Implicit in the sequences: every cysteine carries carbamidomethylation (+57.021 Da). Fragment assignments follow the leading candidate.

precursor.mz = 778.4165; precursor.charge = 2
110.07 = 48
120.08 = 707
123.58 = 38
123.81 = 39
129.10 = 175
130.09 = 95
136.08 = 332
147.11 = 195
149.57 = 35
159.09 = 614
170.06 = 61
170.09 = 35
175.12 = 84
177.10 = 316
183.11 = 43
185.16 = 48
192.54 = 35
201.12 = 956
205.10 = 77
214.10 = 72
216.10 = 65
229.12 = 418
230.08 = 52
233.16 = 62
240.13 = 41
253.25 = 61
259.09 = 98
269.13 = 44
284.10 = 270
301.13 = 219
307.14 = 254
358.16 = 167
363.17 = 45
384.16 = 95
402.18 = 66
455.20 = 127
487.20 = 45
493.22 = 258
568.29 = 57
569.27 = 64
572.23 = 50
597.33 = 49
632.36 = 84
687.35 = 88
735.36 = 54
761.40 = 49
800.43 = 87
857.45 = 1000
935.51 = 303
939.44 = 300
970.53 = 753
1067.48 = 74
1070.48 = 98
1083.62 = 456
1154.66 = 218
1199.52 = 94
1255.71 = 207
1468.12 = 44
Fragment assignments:
y(7): 857.45
b(9): 970.53
Imm-F: 120.08
Imm-W: 159.09
y(9): 1083.62
Imm-Y: 136.08
b(2)-NH3: 284.10
b(2): 301.13
y(10): 1154.66
y(11): 1255.71
b(3)-H2O: 384.16
y(5): 687.35
y(6): 800.43
y(1): 175.12
b(3): 402.18
internal NT: 216.10
b(5)-NH3: 569.27
b(5)-H2O: 568.29
Rank 1: WNTALIGLTTYFR [99%]
Modifications: none
Molecular formula: C74H110N18O19
Error: -0.7 ppm
Intensity explained: 51%
Backbone bonds with an ion: 8 of 12
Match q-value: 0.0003
Protein match: MPN domain-containing protein (NEMVEDRAFT_v1g185061, A7S335)
Location: 1202-1214
Protein's organism: Nematostella vectensis

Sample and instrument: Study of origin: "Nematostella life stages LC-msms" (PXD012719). Sample species: Nematostella vectensis. The enzyme used for digestion was trypsin. Recorded on Q Exactive. Peaks come from MaxQuant's processed lists, in which most multiply charged fragments are given as 1+.